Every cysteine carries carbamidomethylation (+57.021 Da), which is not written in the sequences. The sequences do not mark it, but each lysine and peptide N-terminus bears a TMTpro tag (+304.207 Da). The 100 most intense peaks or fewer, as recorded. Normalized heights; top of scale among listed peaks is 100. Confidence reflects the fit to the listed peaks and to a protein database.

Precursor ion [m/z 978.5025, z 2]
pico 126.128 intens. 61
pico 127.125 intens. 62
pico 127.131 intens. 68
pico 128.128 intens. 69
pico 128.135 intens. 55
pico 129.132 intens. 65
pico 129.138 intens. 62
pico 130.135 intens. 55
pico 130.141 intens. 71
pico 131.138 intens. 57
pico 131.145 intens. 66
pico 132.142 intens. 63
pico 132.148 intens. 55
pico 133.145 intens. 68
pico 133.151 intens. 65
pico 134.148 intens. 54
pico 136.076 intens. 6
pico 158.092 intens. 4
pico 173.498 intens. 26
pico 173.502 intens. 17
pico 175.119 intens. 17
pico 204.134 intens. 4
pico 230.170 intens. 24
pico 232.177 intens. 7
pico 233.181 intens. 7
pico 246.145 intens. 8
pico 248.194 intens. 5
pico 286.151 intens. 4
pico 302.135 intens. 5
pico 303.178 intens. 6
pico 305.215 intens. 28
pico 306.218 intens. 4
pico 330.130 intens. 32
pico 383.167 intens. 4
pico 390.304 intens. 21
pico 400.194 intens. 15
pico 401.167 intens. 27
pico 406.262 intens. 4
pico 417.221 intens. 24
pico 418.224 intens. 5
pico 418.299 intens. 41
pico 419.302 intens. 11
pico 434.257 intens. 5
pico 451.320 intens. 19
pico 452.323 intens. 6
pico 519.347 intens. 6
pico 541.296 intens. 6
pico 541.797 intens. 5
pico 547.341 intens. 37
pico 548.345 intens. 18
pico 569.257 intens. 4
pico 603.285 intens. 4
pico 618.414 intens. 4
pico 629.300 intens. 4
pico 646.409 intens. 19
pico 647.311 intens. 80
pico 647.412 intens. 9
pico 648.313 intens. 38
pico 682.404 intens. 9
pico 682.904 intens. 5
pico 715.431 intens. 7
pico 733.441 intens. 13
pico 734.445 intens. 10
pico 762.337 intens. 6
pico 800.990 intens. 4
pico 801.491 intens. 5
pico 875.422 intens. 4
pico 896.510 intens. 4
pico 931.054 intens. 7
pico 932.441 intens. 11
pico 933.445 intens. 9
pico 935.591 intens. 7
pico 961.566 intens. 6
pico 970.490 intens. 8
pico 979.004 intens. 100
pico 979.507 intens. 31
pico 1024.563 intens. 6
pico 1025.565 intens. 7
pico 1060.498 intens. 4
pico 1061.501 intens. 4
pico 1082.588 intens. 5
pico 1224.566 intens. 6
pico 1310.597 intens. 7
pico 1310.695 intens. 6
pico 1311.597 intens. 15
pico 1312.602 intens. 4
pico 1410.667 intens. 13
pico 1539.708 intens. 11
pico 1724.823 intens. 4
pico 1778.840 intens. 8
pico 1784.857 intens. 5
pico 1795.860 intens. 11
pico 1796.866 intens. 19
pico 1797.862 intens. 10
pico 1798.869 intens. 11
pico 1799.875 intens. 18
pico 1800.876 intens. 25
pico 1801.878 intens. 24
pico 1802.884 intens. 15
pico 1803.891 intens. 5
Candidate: LEVSYQGLDTENQR, 0.99
PTMs: only the fixed ones | Chemical formula: C77[13C]7H135N21[15N]2O30 | Calculated monoisotopic mass: 1954.9921 Da | Precursor error: -0.8 ppm | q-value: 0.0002 | Measured neutral mass: 1954.990 Da | Residues the ladder does not order: T10-E11
Assignments:
| m/z | ion |
|---|---|
| 175.12 | y1 |
| 303.18 | y2 |
| 417.22 | y3 |
| 647.31 | y5 |
| 762.34 | y6 |
| 875.42 | y7 |
| 932.44 | y8 |
| 1060.50 | y9 |
| 1310.60 | y11 |
| 418.30 | b1 |
| 547.34 | b2 |
| 646.41 | b3 |
| 733.44 | b4 |
| 896.51 | b5 |
| 1024.56 | b6 |
| 158.09 | y1-NH3 |
| 286.15 | y2-NH3 |
| 400.19 | y3-NH3 |
| 629.30 | y5-H2O |
| 603.29 | y10-H2O++ |
| 715.43 | b4-H2O |
| 390.30 | a1 |
| 519.35 | a2 |
| 618.41 | a3 |
| 136.08 | immonium Y |
| 305.22 | cleaved tag |
| 126.13 | reporter |
| 127.13 | reporter |
| 127.13 | reporter |
| 128.13 | reporter |
| 128.14 | reporter |
| 129.13 | reporter |
| 129.14 | reporter |
| 130.14 | reporter |
| 130.14 | reporter |
| 131.14 | reporter |
| 131.15 | reporter |
| 132.14 | reporter |
| 132.15 | reporter |
| 133.15 | reporter |
| 133.15 | reporter |
| 134.15 | reporter |
| 306.22 | cleaved tag M+1 |
| 418.22 | y3 M+1 |
| 419.30 | b1 M+1 |
| 548.35 | b2 M+1 |
| 647.41 | b3 M+1 |
| 648.31 | y5 M+1 |
| 734.45 | b4 M+1 |
| 933.45 | y8 M+1 |
| 1025.57 | b6 M+1 |
| 1061.50 | y9 M+1 |

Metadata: Species sampled: Rattus norvegicus. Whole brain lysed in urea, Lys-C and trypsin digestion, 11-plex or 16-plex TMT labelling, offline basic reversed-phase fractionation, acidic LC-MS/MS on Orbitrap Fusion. Conditions of this sample: material: whole brain. The peptides come from proteins digested with trypsin. Peptides were fragmented with HCD and the spectra were recorded on Orbitrap Fusion.